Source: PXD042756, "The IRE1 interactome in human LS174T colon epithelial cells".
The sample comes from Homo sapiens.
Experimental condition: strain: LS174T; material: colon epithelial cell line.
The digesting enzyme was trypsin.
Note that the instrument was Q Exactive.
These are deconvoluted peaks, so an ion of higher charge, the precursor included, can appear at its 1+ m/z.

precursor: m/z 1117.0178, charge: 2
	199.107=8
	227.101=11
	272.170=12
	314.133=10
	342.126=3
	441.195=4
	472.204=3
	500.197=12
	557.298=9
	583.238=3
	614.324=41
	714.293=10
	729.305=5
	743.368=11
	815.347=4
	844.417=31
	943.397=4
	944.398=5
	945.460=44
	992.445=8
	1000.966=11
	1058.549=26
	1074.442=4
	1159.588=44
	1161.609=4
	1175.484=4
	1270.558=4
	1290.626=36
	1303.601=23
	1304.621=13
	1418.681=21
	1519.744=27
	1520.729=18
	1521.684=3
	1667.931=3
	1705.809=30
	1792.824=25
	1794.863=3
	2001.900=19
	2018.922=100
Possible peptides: {"VDPESGETQMTLTTEGPSTPR": "confident"}
Mods: none
Molecular formula: C91H149N25O38S
Share of listed intensity explained: 87%
Bond coverage: 14 of 20
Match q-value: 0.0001
Taxon: Homo sapiens
Residues whose order the peaks leave open: V1-D2, P3-E4, G6-E7, P17-T19, P20-R21
Matched peaks: internal TP 199.107, internal PE 227.101, y2 272.170, internal PES 314.133, internal DPE 342.126, b4 441.195, internal PESGE 500.197, y5 557.298, y6 614.324, b7 714.293, y7 743.368, b8 815.347, y8 844.417, b9 943.397, b9 M+1 944.398, y9 945.460, y19-H2O 2+ 1000.966, y10 1058.549, b10 1074.442, y11 1159.588, b11 1175.484, b12-H2O 1270.558, y12 1290.626, y13 1418.681, y14 1519.744, y16 1705.809, y17 1792.824, y19-NH3 2001.900, y19 2018.922